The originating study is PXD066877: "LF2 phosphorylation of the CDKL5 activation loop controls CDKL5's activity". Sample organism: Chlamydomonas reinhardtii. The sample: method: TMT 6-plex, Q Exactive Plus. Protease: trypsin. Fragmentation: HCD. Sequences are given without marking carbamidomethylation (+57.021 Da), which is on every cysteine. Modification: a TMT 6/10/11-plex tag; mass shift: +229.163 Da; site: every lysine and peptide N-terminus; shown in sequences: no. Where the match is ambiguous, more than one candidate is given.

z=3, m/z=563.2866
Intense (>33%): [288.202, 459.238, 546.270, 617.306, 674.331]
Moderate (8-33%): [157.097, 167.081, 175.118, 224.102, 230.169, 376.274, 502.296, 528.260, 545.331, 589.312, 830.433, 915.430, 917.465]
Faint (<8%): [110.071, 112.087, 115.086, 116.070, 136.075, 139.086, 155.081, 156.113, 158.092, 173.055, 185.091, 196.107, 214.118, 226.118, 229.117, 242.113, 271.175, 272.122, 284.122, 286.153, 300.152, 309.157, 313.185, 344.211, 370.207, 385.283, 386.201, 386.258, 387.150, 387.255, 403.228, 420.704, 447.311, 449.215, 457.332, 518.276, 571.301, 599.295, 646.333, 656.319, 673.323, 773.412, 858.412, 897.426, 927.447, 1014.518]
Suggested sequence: GGDSAGPSGVGDVDLR [99%]
PTMs: only the fixed ones
Formula: C66[13C]4H115N20[15N]O27
Theoretical neutral mass: 1686.8376 Da
Precursor mass error: +0.2 ppm
Matched intensity: 85%
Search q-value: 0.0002
Precursor neutral mass: 1686.838 Da
Stretches of unproven order: G1-G2, V10-D12
Fragment matches: 112.087 (imm R-NH3) | 155.081 (int(GP)) | 157.097 (int(GV)) | 158.092 (y1-NH3) | 167.081 (int(PS-H2O)) | 173.055 (int(GD)) | 175.118 (y1) | 185.091 (int(PS)) | 214.118 (int(GVG)) | 224.102 (int(GPS-H2O)) | 226.118 (int(AGP)) | 229.117 (int(DL)) | 230.169 (tag ion) | 242.113 (int(GPS)) | 271.175 (y2-NH3) | 272.122 (int(VGD)) | 288.202 (y2) | 344.211 (b2) | 386.201 (y3-NH3) | 387.150 (int(GDVD)) | 403.228 (y3) | 459.238 (b3) | 502.296 (y4) | 518.276 (a4) | 528.260 (b4-H2O) | 546.270 (b4) | 589.312 (a5) | 599.295 (b5-H2O) | 617.306 (b5) | 646.333 (a6) | 656.319 (b6-H2O) | 674.331 (b6) | 773.412 (y7) | 830.433 (y8) | 858.412 (b8) | 897.426 (b9-H2O) | 915.430 (b9) | 917.465 (y9)